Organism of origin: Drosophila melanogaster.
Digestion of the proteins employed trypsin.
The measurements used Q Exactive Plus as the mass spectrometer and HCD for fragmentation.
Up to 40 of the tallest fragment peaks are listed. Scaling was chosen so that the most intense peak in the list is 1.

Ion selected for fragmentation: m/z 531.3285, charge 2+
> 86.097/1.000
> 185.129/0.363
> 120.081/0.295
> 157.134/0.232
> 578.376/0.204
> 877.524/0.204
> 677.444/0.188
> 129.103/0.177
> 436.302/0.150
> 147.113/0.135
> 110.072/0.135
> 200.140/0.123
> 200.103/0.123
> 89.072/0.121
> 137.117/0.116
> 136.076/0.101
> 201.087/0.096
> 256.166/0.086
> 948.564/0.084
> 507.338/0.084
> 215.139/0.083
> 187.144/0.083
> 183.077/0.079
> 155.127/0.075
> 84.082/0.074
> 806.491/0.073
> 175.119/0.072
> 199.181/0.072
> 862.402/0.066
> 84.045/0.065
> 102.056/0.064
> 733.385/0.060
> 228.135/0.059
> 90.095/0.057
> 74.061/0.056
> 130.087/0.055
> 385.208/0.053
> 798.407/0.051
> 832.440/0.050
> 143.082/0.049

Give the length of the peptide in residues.
Length: 11 residues.

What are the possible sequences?
IAAEVAAPLAK(+8)
Match confidence: almost certain

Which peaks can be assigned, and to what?
- E-H2O immonium, 84.045
- L/I immonium, 86.097
- E immonium, 102.056
- y1-H2O, 137.117
- internal AA, 143.082
- y1, 155.127
- a2, 157.134
- internal AE-H2O, 183.077
- b2, 185.129
- internal AE, 201.087
- b3, 256.166
- b4, 385.208
- y4, 436.302
- y5, 507.338
- y6, 578.376
- y7, 677.444
- y8, 806.491
- y9, 877.524
- y10, 948.564

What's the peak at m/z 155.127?
The ion observed at m/z 155.127 is y1. It represents the last residue (K), charge 1+.

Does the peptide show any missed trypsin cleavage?
No missed sites.